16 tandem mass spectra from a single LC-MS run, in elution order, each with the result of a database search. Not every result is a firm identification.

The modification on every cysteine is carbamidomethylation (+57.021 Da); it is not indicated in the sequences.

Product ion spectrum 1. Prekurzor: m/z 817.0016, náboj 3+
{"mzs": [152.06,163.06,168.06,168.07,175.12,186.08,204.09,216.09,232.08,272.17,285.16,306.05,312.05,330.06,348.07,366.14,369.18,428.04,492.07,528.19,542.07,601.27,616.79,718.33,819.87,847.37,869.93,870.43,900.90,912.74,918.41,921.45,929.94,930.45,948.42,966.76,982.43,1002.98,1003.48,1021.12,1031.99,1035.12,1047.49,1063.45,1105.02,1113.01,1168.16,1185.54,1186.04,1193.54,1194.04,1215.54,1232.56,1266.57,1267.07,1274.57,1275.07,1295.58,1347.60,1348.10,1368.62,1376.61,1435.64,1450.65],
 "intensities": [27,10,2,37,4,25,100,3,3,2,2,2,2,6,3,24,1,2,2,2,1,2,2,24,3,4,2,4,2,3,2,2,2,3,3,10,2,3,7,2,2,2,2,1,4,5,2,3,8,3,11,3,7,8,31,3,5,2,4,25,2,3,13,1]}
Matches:
1. AN(HexNAc2Hex5)VTSENNMPR [90%]
Share of listed intensity explained: 52% | Order not fixed by the main ion series: A1-N2, S5-M9
Fragment matches:
m/z 168.07: ox HexNAc-2H2O
m/z 175.12: y(1)
m/z 186.08: ox HexNAc-H2O
m/z 204.09: ox HexNAc
m/z 272.17: y(2)
m/z 285.16: b(3)
m/z 366.14: ox HexHexNAc
m/z 369.18: b(4)-NH3
m/z 528.19: ox Hex2HexNAc
m/z 616.79: Y0^2
m/z 718.33: Y1^2
m/z 819.87: Y2^2
m/z 847.37: y(7)
m/z 900.90: Y3^2
m/z 948.42: y(8)
m/z 1047.49: y(9)
m/z 1232.56: Y0
m/z 1435.64: Y1

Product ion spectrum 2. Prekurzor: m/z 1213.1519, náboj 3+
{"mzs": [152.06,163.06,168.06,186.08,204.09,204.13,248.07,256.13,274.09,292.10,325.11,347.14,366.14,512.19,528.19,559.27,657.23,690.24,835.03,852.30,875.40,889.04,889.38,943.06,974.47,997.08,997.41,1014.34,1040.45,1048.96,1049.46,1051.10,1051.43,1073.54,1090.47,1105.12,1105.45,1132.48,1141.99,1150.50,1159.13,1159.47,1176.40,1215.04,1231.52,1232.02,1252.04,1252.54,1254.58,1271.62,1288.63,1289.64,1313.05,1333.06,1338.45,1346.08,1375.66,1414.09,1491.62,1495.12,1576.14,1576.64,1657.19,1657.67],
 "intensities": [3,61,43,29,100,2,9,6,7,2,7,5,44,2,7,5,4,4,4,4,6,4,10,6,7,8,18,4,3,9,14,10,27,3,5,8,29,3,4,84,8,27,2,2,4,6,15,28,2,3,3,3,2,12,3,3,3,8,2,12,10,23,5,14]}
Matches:
1. SCVCTNSSQVVCRPEEGK carrying about 1541 Da of N-glycan of unsettled composition [90%]
Fragment matches:
m/z 168.06: ox HexNAc-2H2O
m/z 186.08: ox HexNAc-H2O
m/z 204.09: ox HexNAc
m/z 204.13: y(2)
m/z 248.07: b(2)
m/z 347.14: b(3)
m/z 366.14: ox HexHexNAc
m/z 528.19: ox Hex2HexNAc
m/z 559.27: y(5)
m/z 835.03: Y2^3
m/z 875.40: y(7)
m/z 889.04: Y3^3
m/z 889.38: Y3^3 isotope
m/z 943.06: Y4^3
m/z 974.47: y(8)
m/z 997.08: Y5^3
m/z 997.41: Y5^3 isotope
m/z 1048.96: Y0^2
m/z 1049.46: Y0^2 isotope
m/z 1073.54: y(9)
m/z 1150.50: Y1^2
m/z 1252.04: Y2^2
m/z 1252.54: Y2^2 isotope
m/z 1288.63: y(11)
m/z 1289.64: y(11) isotope
m/z 1333.06: Y3^2
m/z 1375.66: y(12)
m/z 1414.09: Y4^2
m/z 1495.12: Y5^2

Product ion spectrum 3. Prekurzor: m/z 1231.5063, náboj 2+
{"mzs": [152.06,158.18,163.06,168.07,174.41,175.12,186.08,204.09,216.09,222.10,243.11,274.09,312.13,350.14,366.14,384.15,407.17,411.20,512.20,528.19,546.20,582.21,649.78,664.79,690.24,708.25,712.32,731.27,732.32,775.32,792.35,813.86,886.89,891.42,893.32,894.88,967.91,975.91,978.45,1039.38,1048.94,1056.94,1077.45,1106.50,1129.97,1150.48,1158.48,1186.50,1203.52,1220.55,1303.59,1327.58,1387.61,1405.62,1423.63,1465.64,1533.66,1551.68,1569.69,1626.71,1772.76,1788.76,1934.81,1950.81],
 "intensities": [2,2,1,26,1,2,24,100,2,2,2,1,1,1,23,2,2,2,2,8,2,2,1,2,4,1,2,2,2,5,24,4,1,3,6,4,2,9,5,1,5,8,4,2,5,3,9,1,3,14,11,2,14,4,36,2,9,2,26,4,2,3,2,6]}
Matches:
1. N(HexNAc3Hex3Fuc1)QSVPLSCCR [90%]
Share of listed intensity explained: 75% | Order not fixed by the main ion series: P5-L6, S7-C9
Fragment matches:
m/z 168.07: ox HexNAc-2H2O
m/z 175.12: y(1)
m/z 186.08: ox HexNAc-H2O
m/z 204.09: ox HexNAc
m/z 243.11: b(2)
m/z 312.13: b(3)-H2O
m/z 366.14: ox HexHexNAc
m/z 411.20: b(4)-H2O
m/z 512.20: ox HexHexNAcFuc
m/z 528.19: ox Hex2HexNAc
m/z 582.21: y(4)
m/z 712.32: Y1^2
m/z 775.32: y(6)-NH3
m/z 792.35: y(6)
m/z 813.86: Y2^2
m/z 886.89: Y2+Fuc^2
m/z 891.42: y(7)
m/z 894.88: Y3^2
m/z 975.91: Y4^2
m/z 978.45: y(8)
m/z 1056.94: Y5^2
m/z 1106.50: y(9)
m/z 1220.55: Y0
m/z 1423.63: Y1
m/z 1569.69: Y1+Fuc
m/z 1626.71: Y2
m/z 1772.76: Y2+Fuc
m/z 1788.76: Y3
m/z 1950.81: Y4

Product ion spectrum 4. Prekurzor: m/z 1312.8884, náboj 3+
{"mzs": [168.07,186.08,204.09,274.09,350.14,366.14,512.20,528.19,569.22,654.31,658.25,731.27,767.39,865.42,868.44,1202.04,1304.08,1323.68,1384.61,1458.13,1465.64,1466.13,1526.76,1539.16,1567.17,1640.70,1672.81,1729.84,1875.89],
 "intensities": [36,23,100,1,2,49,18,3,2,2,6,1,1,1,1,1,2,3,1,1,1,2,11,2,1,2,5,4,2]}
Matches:
1. IVNETLYENTK carrying about 2612 Da of N-glycan of unsettled composition, taking the precursor as the M+1 isotope peak [90%]
Fragment matches:
m/z 168.07: ox HexNAc-2H2O
m/z 186.08: ox HexNAc-H2O
m/z 204.09: ox HexNAc
m/z 274.09: ox NeuAc-H2O
m/z 366.14: ox HexHexNAc
m/z 512.20: ox HexHexNAcFuc
m/z 528.19: ox Hex2HexNAc
m/z 654.31: y(5)
m/z 767.39: y(6)
m/z 865.42: Y2^2
m/z 868.44: y(7)
m/z 1323.68: Y0
m/z 1526.76: Y1
m/z 1672.81: Y1+Fuc
m/z 1729.84: Y2
m/z 1875.89: Y2+Fuc

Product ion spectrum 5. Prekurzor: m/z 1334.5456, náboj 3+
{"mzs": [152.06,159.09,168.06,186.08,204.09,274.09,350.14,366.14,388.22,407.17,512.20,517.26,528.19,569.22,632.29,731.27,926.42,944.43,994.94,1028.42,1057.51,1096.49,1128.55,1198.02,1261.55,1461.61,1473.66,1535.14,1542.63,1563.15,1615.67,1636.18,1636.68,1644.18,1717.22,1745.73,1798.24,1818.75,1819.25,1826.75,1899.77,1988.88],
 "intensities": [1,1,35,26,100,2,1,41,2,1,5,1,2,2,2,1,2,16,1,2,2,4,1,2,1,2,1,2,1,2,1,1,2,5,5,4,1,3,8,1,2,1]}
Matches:
1. WN(HexNAc6Hex4Fuc1)NTGCQALPSQDEGPSK [90%]
Share of listed intensity explained: 82% | Order not fixed by the main ion series: W1-T4, G5-Q7, P10-Q12, G15-K18
Fragment matches:
m/z 159.09: imm(W)
m/z 168.06: ox HexNAc-2H2O
m/z 186.08: ox HexNAc-H2O
m/z 204.09: ox HexNAc
m/z 366.14: ox HexHexNAc
m/z 388.22: y(4)
m/z 512.20: ox HexHexNAcFuc
m/z 517.26: y(5)
m/z 528.19: ox Hex2HexNAc
m/z 632.29: y(6)
m/z 926.42: y(9)-H2O
m/z 944.43: y(9)
m/z 994.94: Y0^2
m/z 1028.42: b(9)-NH3
m/z 1057.51: y(10)
m/z 1128.55: y(11)
m/z 1198.02: Y2^2
m/z 1473.66: y(14)
m/z 1988.88: Y0

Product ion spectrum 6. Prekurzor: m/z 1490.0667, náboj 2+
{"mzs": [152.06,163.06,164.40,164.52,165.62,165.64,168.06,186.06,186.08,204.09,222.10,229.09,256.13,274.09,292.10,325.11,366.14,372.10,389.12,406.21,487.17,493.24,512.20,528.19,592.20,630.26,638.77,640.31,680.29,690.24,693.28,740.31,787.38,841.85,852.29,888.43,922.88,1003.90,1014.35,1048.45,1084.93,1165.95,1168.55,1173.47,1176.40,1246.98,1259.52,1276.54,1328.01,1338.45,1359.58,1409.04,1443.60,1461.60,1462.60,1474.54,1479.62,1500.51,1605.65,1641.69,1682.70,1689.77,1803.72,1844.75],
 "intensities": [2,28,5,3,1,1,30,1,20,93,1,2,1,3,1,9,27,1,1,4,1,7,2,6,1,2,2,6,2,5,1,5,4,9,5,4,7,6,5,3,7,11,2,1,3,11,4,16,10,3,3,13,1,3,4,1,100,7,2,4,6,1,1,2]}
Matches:
1. NNCTFFSCVK carrying about 1703 Da of N-glycan of unsettled composition [90%]
Fragment matches:
m/z 168.06: ox HexNAc-2H2O
m/z 186.08: ox HexNAc-H2O
m/z 204.09: ox HexNAc
m/z 229.09: b(2)
m/z 366.14: ox HexHexNAc
m/z 372.10: b(3)-NH3
m/z 389.12: b(3)
m/z 406.21: y(3)
m/z 493.24: y(4)
m/z 528.19: ox Hex2HexNAc
m/z 638.77: Y0^2
m/z 640.31: y(5)
m/z 740.31: Y1^2
m/z 787.38: y(6)
m/z 841.85: Y2^2
m/z 888.43: y(7)
m/z 922.88: Y3^2
m/z 1003.90: Y4^2
m/z 1014.35: b(8)-NH3
m/z 1048.45: y(8)
m/z 1084.93: Y5^2
m/z 1276.54: Y0
m/z 1479.62: Y1
m/z 1682.70: Y2
m/z 1844.75: Y3

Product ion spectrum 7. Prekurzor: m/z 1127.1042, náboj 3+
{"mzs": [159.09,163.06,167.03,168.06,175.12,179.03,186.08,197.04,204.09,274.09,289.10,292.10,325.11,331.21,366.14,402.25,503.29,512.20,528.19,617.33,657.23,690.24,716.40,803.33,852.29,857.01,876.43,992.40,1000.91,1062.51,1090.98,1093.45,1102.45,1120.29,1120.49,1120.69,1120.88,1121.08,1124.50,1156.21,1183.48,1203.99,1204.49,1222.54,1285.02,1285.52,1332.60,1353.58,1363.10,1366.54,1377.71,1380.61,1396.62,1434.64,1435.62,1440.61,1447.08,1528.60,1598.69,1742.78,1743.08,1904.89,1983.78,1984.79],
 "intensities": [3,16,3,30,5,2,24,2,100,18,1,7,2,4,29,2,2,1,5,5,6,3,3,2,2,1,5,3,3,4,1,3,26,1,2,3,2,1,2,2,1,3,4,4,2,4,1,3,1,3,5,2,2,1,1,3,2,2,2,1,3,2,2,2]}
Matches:
1. QCNGTSMCWCVNTAGVR carrying about 1378 Da of N-glycan of unsettled composition [90%]
Fragment matches:
m/z 159.09: imm(W)
m/z 168.06: ox HexNAc-2H2O
m/z 175.12: y(1)
m/z 186.08: ox HexNAc-H2O
m/z 204.09: ox HexNAc
m/z 289.10: b(2)
m/z 331.21: y(3)
m/z 366.14: ox HexHexNAc
m/z 402.25: y(4)
m/z 503.29: y(5)
m/z 528.19: ox Hex2HexNAc
m/z 617.33: y(6)
m/z 716.40: y(7)
m/z 857.01: Y3^3
m/z 876.43: y(8)
m/z 1000.91: Y0^2
m/z 1062.51: y(9)
m/z 1102.45: Y1^2
m/z 1203.99: Y2^2
m/z 1204.49: Y2^2 isotope
m/z 1222.54: y(10)
m/z 1285.02: Y3^2
m/z 1285.52: Y3^2 isotope
m/z 1353.58: y(11)
m/z 1440.61: y(12)
m/z 1598.69: y(14)

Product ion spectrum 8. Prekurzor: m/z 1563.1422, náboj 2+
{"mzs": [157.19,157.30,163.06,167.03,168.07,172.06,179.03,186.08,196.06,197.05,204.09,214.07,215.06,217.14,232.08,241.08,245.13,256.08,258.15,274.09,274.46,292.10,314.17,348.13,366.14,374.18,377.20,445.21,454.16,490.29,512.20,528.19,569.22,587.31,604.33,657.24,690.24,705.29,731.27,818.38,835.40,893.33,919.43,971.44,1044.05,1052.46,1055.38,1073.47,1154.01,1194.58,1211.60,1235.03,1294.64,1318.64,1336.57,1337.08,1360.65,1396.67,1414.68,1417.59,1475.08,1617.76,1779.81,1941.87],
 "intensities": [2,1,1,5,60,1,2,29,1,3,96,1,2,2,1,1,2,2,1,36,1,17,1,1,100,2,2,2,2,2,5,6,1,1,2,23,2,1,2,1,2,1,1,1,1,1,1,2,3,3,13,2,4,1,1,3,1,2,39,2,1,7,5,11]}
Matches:
1. MLEAYNLTEK, glycosylated (about 1914 Da of glycan, composition uncertain) [90%]
Fragment matches:
m/z 168.07: ox HexNAc-2H2O
m/z 186.08: ox HexNAc-H2O
m/z 204.09: ox HexNAc
m/z 217.14: a(2)
m/z 245.13: b(2)
m/z 258.15: y(2)-H2O
m/z 274.09: ox NeuAc-H2O
m/z 292.10: ox NeuAc
m/z 314.17: internal LEA
m/z 366.14: ox HexHexNAc
m/z 374.18: b(3)
m/z 377.20: y(3)
m/z 445.21: b(4)
m/z 490.29: y(4)
m/z 528.19: ox Hex2HexNAc
m/z 587.31: y(5)-NH3
m/z 604.33: y(5)
m/z 657.24: ox HexHexNAcNeuAc
m/z 705.29: b(6)-NH3
m/z 818.38: b(7)-NH3
m/z 835.40: b(7)
m/z 919.43: b(8)-NH3
m/z 971.44: Y4^2
m/z 1052.46: Y5^2
m/z 1211.60: Y0
m/z 1414.68: Y1
m/z 1617.76: Y2
m/z 1779.81: Y3
m/z 1941.87: Y4

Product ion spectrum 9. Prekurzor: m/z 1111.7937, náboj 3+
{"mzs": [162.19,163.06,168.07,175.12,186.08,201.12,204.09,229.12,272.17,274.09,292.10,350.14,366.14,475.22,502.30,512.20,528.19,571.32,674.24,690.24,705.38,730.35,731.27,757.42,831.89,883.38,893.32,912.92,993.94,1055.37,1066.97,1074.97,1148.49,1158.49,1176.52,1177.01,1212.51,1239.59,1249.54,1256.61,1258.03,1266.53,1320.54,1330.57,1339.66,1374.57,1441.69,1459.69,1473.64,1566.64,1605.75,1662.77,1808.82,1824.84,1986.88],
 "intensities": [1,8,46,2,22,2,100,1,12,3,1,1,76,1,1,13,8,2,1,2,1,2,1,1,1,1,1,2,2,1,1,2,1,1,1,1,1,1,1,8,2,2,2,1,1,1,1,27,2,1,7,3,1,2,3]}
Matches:
1. DIYTFDGALNK, glycosylated (about 2077 Da of glycan, composition uncertain) [90%]
Fragment matches:
m/z 168.07: ox HexNAc-2H2O
m/z 186.08: ox HexNAc-H2O
m/z 201.12: a(2)
m/z 204.09: ox HexNAc
m/z 229.12: b(2)
m/z 366.14: ox HexHexNAc
m/z 475.22: b(4)-H2O
m/z 502.30: y(5)
m/z 512.20: ox HexHexNAcFuc
m/z 528.19: ox Hex2HexNAc
m/z 730.35: Y1^2
m/z 831.89: Y2^2
m/z 883.38: b(8)
m/z 912.92: Y3^2
m/z 993.94: Y4^2
m/z 1074.97: Y5^2
m/z 1256.61: Y0
m/z 1459.69: Y1
m/z 1605.75: Y1+Fuc
m/z 1662.77: Y2
m/z 1808.82: Y2+Fuc
m/z 1824.84: Y3
m/z 1986.88: Y4

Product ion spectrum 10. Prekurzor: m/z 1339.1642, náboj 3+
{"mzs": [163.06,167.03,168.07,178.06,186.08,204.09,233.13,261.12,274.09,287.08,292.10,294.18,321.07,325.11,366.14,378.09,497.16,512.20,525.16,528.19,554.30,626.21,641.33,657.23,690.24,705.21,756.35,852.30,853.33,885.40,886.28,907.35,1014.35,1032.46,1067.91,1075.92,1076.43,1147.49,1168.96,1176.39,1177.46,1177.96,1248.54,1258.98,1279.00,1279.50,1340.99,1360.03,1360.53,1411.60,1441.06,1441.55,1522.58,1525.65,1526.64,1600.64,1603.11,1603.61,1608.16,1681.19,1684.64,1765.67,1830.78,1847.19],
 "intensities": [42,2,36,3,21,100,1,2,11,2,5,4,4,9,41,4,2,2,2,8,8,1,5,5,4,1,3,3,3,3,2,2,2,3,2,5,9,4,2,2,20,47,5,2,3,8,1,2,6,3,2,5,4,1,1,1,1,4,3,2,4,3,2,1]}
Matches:
1. CCGFTNYTDFEDSPYFK with an N-glycan of about 1865 Da, composition not settled [90%]
Fragment matches:
m/z 168.07: ox HexNAc-2H2O
m/z 186.08: ox HexNAc-H2O
m/z 204.09: ox HexNAc
m/z 233.13: internal PY-CO
m/z 261.12: internal PY
m/z 294.18: y(2)
m/z 321.07: b(2)
m/z 366.14: ox HexHexNAc
m/z 378.09: b(3)
m/z 497.16: a(4)
m/z 525.16: b(4)
m/z 528.19: ox Hex2HexNAc
m/z 554.30: y(4)
m/z 626.21: b(5)
m/z 641.33: y(5)
m/z 756.35: y(6)
m/z 885.40: y(7)
m/z 886.28: b(7)-NH3
m/z 1032.46: y(8)
m/z 1075.92: Y0^2
m/z 1076.43: Y0^2 isotope
m/z 1147.49: y(9)
m/z 1177.46: Y1^2
m/z 1177.96: Y1^2 isotope
m/z 1248.54: y(10)
m/z 1279.00: Y2^2
m/z 1279.50: Y2^2 isotope
m/z 1360.03: Y3^2
m/z 1360.53: Y3^2 isotope
m/z 1411.60: y(11)
m/z 1441.06: Y4^2
m/z 1525.65: y(12)
m/z 1526.64: y(12) isotope
m/z 1830.78: y(15)

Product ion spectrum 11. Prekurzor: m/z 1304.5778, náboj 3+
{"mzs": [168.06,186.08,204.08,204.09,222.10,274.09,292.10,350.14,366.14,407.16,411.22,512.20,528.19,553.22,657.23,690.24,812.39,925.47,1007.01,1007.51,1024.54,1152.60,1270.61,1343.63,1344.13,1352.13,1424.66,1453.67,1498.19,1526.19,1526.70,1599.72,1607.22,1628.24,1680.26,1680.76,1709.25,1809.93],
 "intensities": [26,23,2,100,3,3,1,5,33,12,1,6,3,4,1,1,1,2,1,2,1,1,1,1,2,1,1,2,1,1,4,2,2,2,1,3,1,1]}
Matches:
1. LN(HexNAc5Hex4Fuc1NeuAc1)DTTLQVLNTWYTK with an M+1 precursor [90%]
Share of listed intensity explained: 81% | Order not fixed by the main ion series: L1-L6, N10-W12, Y13-K15
Fragment matches:
m/z 168.06: ox HexNAc-2H2O
m/z 186.08: ox HexNAc-H2O
m/z 204.09: ox HexNAc
m/z 274.09: ox NeuAc-H2O
m/z 292.10: ox NeuAc
m/z 366.14: ox HexHexNAc
m/z 411.22: y(3)
m/z 512.20: ox HexHexNAcFuc
m/z 528.19: ox Hex2HexNAc
m/z 657.23: ox HexHexNAcNeuAc
m/z 812.39: y(6)
m/z 925.47: y(7)
m/z 1007.01: Y1^2
m/z 1007.51: y(8)-NH3
m/z 1024.54: y(8)
m/z 1152.60: y(9)
m/z 1270.61: Y4^2
m/z 1809.93: Y0

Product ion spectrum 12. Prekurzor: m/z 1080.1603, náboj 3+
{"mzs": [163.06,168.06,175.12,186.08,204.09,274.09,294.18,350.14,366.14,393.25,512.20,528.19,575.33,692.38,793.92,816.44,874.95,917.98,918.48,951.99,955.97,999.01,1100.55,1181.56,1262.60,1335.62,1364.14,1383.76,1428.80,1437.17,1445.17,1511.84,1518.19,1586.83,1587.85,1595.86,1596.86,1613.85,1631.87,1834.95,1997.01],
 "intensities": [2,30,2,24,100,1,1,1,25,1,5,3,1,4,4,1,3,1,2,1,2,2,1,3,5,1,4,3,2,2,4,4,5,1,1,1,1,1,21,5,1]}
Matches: unassigned

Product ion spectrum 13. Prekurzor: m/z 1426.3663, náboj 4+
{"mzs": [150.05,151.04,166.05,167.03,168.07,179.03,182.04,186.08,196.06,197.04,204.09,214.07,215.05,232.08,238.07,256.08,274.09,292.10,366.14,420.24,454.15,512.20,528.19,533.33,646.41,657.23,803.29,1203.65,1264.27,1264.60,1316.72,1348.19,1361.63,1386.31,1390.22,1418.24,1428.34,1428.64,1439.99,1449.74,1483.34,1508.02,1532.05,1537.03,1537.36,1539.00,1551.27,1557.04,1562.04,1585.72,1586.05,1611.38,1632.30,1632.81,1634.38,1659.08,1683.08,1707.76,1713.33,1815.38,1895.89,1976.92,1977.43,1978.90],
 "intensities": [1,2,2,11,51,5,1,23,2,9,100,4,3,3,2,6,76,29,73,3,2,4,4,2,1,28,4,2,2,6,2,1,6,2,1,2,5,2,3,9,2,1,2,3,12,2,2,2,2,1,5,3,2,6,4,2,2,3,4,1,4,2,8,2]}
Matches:
1. M(ox)VSHHN(HexNAc5Hex6Fuc1NeuAc3)LTTGATLINEQWLLTTAK [90%]
Share of listed intensity explained: 74% | Order not fixed by the main ion series: M1-L13, N15-W18, T21-K24
Fragment matches:
m/z 168.07: ox HexNAc-2H2O
m/z 186.08: ox HexNAc-H2O
m/z 204.09: ox HexNAc
m/z 274.09: ox NeuAc-H2O
m/z 292.10: ox NeuAc
m/z 366.14: ox HexHexNAc
m/z 420.24: y(4)
m/z 512.20: ox HexHexNAcFuc
m/z 528.19: ox Hex2HexNAc
m/z 533.33: y(5)
m/z 646.41: y(6)
m/z 657.23: ox HexHexNAcNeuAc
m/z 1203.65: y(10)
m/z 1316.72: y(11)
m/z 1348.19: Y0^2
m/z 1449.74: Y1^2
m/z 1551.27: Y2^2
m/z 1632.30: Y3^2
m/z 1632.81: Y3^2 isotope
m/z 1713.33: Y4^2

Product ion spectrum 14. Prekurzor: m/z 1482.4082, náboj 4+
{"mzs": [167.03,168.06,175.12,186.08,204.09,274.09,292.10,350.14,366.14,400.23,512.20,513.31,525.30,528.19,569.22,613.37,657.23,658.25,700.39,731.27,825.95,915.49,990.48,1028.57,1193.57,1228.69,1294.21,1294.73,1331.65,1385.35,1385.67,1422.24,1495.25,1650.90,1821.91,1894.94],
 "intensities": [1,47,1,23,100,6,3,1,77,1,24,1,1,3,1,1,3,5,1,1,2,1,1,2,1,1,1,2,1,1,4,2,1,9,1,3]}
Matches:
1. SNYTPITNVPPEVTVLTNSPVELR, glycosylated (about 3285 Da of glycan, composition uncertain), taking the precursor as the M+1 isotope peak [90%]
Fragment matches:
m/z 168.06: ox HexNAc-2H2O
m/z 175.12: y(1)
m/z 186.08: ox HexNAc-H2O
m/z 204.09: ox HexNAc
m/z 274.09: ox NeuAc-H2O
m/z 292.10: ox NeuAc
m/z 366.14: ox HexHexNAc
m/z 512.20: ox HexHexNAcFuc
m/z 525.30: internal PITNV
m/z 528.19: ox Hex2HexNAc
m/z 613.37: y(5)
m/z 657.23: ox HexHexNAcNeuAc
m/z 700.39: y(6)
m/z 825.95: y(15)^2
m/z 915.49: y(8)
m/z 990.48: b(9)
m/z 1028.57: y(9)
m/z 1228.69: y(11)
m/z 1422.24: Y1^2
m/z 1495.25: Y1+Fuc^2
m/z 1650.90: y(15)

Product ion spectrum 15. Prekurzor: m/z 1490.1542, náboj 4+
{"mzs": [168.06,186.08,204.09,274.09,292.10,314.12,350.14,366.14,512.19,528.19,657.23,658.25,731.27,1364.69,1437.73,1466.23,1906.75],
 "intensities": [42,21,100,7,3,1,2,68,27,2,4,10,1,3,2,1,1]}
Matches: not identified

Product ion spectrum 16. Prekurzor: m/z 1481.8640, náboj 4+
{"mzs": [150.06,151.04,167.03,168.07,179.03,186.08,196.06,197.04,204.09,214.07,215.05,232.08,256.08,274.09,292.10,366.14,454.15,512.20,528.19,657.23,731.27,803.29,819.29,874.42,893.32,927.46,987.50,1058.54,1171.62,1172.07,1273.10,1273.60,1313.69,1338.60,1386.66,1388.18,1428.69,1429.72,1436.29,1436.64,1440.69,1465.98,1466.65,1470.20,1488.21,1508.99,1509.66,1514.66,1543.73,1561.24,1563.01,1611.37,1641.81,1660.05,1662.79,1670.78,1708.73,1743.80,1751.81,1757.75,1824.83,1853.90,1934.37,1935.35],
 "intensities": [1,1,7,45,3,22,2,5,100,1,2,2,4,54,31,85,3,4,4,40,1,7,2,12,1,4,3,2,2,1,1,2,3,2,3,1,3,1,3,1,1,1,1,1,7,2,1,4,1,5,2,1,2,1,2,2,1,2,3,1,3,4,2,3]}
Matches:
1. NISDGFDGIPDNVDAALALPAHSYSGR carrying about 3152 Da of N-glycan of unsettled composition [90%]
Fragment matches:
m/z 168.07: ox HexNAc-2H2O
m/z 186.08: ox HexNAc-H2O
m/z 204.09: ox HexNAc
m/z 274.09: ox NeuAc-H2O
m/z 292.10: ox NeuAc
m/z 366.14: ox HexHexNAc
m/z 528.19: ox Hex2HexNAc
m/z 657.23: ox HexHexNAcNeuAc
m/z 874.42: y(8)
m/z 927.46: y(18)^2
m/z 987.50: y(9)
m/z 1058.54: y(10)
m/z 1171.62: y(11)
m/z 1172.07: y(23)^2
m/z 1273.10: y(25)^2
m/z 1273.60: y(25)^2 isotope
m/z 1313.69: y(13)
m/z 1386.66: Y0^2
m/z 1488.21: Y1^2
m/z 1670.78: Y3^2
m/z 1751.81: Y4^2
m/z 1853.90: y(18)

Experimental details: For digestion, trypsin was used. Frag. method: HCD.